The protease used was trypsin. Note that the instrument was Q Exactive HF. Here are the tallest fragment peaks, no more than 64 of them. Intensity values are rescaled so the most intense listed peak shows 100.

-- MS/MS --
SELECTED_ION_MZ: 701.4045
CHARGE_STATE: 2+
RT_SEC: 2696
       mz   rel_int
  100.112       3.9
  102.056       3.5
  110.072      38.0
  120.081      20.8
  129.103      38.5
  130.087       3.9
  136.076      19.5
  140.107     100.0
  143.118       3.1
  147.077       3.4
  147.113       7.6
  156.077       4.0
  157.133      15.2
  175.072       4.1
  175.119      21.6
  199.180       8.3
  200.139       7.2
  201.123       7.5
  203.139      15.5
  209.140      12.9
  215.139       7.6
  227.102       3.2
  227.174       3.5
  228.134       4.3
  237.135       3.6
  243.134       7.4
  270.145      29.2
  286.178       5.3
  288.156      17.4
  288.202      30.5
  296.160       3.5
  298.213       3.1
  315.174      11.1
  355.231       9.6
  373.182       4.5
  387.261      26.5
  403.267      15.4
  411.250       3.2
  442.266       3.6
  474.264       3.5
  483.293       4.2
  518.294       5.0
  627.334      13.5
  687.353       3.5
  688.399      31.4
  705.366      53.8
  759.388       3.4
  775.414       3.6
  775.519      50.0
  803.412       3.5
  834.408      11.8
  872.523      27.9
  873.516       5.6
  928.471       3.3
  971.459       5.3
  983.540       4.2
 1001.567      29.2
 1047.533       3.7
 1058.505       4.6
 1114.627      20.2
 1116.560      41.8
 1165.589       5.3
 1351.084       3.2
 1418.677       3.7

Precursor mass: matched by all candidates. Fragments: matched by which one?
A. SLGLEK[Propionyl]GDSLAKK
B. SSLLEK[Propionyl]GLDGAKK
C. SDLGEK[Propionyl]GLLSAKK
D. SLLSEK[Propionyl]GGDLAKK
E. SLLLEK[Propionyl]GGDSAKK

B, that is, SSLLEK[Propionyl]GLDGAKK. Matches (b and y ions) = 2 for A, 8 for B, 1 for C, 5 for D and 2 for E.

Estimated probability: 0.90
Peak labels:
ion	m/z
y1-18	129.103
y7	688.399
y9	1001.567
b3-18	270.145
y8	872.523
b3	288.156
y4	403.267
y1	147.113
y5	518.294
b2	175.072
y1-17	130.087
immonium E	102.056
a2	147.077